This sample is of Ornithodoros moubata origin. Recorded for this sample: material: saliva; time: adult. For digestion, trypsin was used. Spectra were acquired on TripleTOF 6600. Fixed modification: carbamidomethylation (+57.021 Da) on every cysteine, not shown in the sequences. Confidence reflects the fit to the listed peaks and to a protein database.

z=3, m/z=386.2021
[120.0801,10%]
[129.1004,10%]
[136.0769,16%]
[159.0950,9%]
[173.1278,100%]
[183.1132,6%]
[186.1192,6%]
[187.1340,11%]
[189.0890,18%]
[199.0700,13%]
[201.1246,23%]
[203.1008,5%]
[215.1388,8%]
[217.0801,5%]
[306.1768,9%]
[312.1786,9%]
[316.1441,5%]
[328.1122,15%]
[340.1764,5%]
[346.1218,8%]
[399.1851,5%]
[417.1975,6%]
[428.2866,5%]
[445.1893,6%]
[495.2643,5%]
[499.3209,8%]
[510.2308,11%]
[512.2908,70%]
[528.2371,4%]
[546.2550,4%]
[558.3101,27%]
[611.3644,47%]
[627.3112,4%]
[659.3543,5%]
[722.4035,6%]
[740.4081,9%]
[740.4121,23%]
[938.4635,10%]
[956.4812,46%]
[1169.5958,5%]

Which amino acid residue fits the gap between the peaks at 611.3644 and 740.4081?
The residue matching the gap of 129.0437 is glutamate (E), residue mass 129.0426.

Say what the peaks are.
312.18: y2 | 512.29: y4 | 611.36: y5 | 740.41: y6 | 956.48: y8 | 201.12: b2 | 417.20: b4 | 495.26: y4-NH3 | 722.40: y6-H2O | 938.46: y8-H2O | 183.11: b2-H2O | 399.19: b4-H2O | 528.24: b5-H2O | 173.13: a2 | 189.09: internal DT-CO | 199.07: internal DT-H2O | 217.08: internal DT

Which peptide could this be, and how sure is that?
- SIDTEVSLHR	99%